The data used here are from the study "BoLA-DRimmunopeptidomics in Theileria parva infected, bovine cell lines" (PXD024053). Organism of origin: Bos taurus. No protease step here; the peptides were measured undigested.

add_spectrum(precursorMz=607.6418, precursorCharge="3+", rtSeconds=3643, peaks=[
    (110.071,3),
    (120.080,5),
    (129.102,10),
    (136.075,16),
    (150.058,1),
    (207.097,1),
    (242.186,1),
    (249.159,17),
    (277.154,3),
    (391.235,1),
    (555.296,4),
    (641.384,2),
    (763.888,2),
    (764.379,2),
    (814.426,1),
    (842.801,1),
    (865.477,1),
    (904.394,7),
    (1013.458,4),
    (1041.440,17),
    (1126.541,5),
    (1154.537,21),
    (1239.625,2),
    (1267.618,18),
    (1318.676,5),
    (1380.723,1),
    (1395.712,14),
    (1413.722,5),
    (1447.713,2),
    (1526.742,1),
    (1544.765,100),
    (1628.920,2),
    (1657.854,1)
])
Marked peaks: y_1 +M at 150.06; y_3 +LK at 391.24; y_5 +HL at 641.38; y_11 at 1318.68; y_12 +E at 1447.71; y_13 +P at 1544.77; y_14 +L at 1657.85; b_2 +YL at 277.15; y_13-NH3^2+ at 764.38; b_13-NH3 at 1526.74; a_2 at 249.16; int LK at 242.19; H immonium at 110.07; F immonium at 120.08; Y immonium at 136.08
Proposed sequence: YLPEFRGAMDHLLKM (99%)
Mods: none
Error: -4.3 ppm
Intensity explained: 58%
Cleavages seen: 7 of 14
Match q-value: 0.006
Source protein: Prostaglandin reductase-3 (PTGR3, Q24K16)
Protein positions: 308-322